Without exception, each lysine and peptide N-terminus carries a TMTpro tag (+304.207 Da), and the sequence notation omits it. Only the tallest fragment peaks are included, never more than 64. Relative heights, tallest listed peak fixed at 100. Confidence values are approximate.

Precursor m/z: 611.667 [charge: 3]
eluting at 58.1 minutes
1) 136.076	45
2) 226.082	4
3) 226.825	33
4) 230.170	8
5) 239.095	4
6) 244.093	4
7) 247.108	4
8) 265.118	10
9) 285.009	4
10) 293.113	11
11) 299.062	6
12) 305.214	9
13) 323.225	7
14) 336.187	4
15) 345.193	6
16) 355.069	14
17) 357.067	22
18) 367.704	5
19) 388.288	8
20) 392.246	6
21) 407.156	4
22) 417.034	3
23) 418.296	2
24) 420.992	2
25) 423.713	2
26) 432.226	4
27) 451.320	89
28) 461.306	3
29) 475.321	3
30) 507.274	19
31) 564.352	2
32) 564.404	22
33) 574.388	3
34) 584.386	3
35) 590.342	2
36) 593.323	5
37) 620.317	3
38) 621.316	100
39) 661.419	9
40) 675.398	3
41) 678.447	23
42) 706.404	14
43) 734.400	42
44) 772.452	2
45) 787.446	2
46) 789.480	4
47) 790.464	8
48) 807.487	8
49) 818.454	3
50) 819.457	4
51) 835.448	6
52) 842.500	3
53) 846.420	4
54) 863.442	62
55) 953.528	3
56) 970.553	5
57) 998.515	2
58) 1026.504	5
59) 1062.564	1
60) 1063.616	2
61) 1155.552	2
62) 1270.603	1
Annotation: 451.320 is y1 +K, 564.404 is y2 +L, 678.447 is y3 +N, 807.487 is y4 +E, 970.553 is y5 +Y, 392.246 is b1 +S, 507.274 is b2 +D, 621.316 is b3 +N, 734.400 is b4 +I, 863.442 is b5 +E, 1026.504 is b6 +Y, 1155.552 is b7 +E, 661.419 is y3-NH3, 789.480 is y4-H2O, 790.464 is y4-NH3, 953.528 is y5-NH3, 846.420 is b5-NH3, 593.323 is a3, 706.404 is a4, 835.448 is a5, 998.515 is a6, 226.082 is internal-EN-H2O, 244.093 is internal-EN, 265.118 is internal-EY-CO, 293.113 is internal-EY, 407.156 is internal-YEN, 136.076 is Imm-Y, 305.214 is cleaved tag
Best hit: SDNIEYENLK
Confidence: 0.99
Mods: only the fixed ones; Elemental formula: C68[13C]14H131N15[15N]4O27; Matched intensity: 75%; Bonds covered: 9 of 9; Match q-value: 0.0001; Source protein: Flagellar motor switch protein FliG (B9G79_02455, A0A1Z3N547); Position in protein: 6-15; Protein's organism: Bdellovibrio bacteriovorus; Measured neutral mass: 1831.979 Da; Residues whose order the peaks leave open: none

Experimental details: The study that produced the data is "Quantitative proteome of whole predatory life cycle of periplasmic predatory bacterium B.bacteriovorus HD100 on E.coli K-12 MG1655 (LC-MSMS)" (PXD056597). Taxon: Bdellovibrio bacteriovorus HD100. Digest: trypsin. For these measurements the instrument was Orbitrap Fusion Lumos.